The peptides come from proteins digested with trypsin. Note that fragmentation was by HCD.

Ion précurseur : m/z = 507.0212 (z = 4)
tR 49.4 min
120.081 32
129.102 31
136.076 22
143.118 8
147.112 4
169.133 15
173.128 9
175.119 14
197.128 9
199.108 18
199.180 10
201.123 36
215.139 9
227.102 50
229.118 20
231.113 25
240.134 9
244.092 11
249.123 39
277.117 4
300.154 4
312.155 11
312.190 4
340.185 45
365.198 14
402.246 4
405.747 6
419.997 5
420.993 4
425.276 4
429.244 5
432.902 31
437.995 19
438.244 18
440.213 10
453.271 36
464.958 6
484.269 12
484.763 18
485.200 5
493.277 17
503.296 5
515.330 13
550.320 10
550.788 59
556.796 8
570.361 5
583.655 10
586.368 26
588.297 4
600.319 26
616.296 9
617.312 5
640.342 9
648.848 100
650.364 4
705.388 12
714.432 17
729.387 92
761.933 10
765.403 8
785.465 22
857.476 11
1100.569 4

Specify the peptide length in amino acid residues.
Its length is 17 residues.

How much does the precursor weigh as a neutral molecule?
Neutral mass = 4 × (m/z − 1.00728) = 2024.056 Da.

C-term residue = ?
R = arginine.

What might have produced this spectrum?
EFPEILPVDQKPEEKAR
Est. probability: 0.99

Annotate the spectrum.
120.081 -> imm(F); 169.133 -> PV-28 internal; 175.119 -> y1; 197.128 -> PV internal; 199.108 -> PE-28 internal; 227.102 -> PE internal; 244.092 -> DQ internal; 249.123 -> a2; 277.117 -> b2; 312.155 -> PVD internal; 340.185 -> PEI internal; 365.198 -> y6(2+); 429.244 -> y7(2+); 432.902 -> y11(3+); 437.995 -> y15(4+); 438.244 -> y15(4+) isotope; 440.213 -> PVDQ internal; 453.271 -> PEIL internal; 484.269 -> y8-18(2+); 484.763 -> y8-17(2+); 485.200 -> b4-18; 493.277 -> y8(2+); 503.296 -> y4; 550.320 -> PEILP internal; 550.788 -> y9(2+); 583.655 -> y15(3+); 600.319 -> y10(2+); 616.296 -> b5; 648.848 -> b11(2+); 705.388 -> y12(2+); 729.387 -> b6; 761.933 -> y13(2+); 857.476 -> y7; 1100.569 -> y9